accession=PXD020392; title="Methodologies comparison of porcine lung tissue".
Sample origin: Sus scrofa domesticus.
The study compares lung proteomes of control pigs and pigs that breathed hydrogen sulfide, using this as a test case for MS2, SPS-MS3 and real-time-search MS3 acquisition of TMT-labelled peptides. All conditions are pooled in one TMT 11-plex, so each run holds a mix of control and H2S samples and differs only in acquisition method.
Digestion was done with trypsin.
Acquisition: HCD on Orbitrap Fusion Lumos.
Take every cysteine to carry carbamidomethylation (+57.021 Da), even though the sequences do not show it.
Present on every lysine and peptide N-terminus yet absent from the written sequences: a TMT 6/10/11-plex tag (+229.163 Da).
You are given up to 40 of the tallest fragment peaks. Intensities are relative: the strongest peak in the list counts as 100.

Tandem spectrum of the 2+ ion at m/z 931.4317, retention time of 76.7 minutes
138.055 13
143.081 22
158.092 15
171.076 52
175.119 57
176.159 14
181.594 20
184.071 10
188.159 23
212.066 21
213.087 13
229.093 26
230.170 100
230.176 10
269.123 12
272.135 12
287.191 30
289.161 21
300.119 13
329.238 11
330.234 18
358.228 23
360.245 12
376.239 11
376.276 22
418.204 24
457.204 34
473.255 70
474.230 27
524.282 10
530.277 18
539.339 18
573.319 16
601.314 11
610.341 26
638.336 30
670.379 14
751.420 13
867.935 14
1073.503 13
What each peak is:
175.119 → y1
289.161 → y2
418.204 → y3
287.191 → b1
638.336 → b4
751.420 → b5
158.092 → y1-17
272.135 → y2-17
360.245 → a2
610.341 → a4
230.170 → cleaved tag
Putative peptide: GTSYLM(ox)M(ox)GQVDENR
Reliability: high
Competing matches: none close
PTMs: oxidation on M6 and oxidation on M7; Molecular formula: C73[13C]4H125N20[15N]O28S2; Theoretical neutral mass: 1860.8549 Da; Error: -3.2 ppm; Matched intensity: 37%; Cleavages seen: 6 of 13; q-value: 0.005